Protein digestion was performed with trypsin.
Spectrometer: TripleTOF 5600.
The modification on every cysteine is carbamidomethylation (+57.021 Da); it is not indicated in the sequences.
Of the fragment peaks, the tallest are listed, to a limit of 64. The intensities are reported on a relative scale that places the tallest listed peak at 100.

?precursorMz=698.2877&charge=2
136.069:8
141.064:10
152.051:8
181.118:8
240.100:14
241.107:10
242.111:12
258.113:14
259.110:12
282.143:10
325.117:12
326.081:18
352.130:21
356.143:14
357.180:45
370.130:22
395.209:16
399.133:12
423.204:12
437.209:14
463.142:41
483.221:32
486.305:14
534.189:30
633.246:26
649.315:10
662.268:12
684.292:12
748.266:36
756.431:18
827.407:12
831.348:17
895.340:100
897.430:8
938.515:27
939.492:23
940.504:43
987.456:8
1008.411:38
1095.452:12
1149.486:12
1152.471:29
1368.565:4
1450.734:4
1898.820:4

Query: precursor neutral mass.
Result 1394.561 Da; calc: (m/z − 1.00728) × 2.

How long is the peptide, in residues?
Its length is 12 residues.

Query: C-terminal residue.
C (cysteine).

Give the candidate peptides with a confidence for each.
ENGSLFDVAHM(+15.99)C, 0.99

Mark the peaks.
326.081 is y2; 370.130 is b4-H2O; 463.142 is y3; 483.221 is b5-H2O; 534.189 is y4; 633.246 is y5; 748.266 is y6; 895.340 is y7; 1008.411 is y8; 1095.452 is y9; 1152.471 is y10

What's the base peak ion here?
The peak at m/z 895.340 is the ion y7, which here means the last 7 residues (FDVAHMC), charge 1+.

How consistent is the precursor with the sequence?
The theoretical value, m/z 698.2870, yields a relative error of +1.0 ppm.

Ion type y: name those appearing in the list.
y2, y3, y4, y5, y6, y7, y8, y9 and y10.